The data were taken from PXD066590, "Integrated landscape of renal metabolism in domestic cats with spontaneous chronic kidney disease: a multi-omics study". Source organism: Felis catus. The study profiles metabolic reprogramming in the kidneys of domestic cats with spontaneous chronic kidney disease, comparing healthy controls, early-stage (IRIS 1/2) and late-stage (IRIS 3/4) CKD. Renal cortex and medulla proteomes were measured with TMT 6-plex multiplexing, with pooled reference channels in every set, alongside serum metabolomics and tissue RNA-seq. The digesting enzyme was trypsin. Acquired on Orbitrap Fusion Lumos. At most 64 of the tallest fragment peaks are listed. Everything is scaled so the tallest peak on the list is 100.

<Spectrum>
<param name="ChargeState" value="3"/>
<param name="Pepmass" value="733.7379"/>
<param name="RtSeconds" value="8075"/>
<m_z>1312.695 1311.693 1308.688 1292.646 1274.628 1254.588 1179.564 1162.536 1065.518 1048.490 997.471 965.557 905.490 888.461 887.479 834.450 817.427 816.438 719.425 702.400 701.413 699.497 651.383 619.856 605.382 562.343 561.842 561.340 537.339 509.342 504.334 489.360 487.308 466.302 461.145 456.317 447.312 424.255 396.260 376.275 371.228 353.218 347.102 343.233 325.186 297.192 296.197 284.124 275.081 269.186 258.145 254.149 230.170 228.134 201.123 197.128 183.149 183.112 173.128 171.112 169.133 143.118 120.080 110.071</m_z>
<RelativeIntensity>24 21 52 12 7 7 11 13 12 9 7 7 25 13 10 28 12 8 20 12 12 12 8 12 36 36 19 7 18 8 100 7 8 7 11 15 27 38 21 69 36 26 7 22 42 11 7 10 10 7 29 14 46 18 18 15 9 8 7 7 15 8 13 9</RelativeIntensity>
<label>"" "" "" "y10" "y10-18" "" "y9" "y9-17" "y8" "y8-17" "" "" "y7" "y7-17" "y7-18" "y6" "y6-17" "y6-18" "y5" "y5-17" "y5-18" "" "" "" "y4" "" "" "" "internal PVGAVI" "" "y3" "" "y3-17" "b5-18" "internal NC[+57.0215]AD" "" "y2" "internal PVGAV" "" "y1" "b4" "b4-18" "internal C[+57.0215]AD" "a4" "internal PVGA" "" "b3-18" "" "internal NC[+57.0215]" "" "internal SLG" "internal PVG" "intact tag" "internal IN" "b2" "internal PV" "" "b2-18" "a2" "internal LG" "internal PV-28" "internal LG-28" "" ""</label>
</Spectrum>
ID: ISLGLPVGAVINC[+57.0215]ADNTGAK[+229.1629] - almost certain, 99%
Chemical formula: C92[13C]4H164N25[15N]O30S
Mass error: -0.6 ppm
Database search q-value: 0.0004
Residues whose order the peaks leave open: I1-S2, L3-G4, L5-V10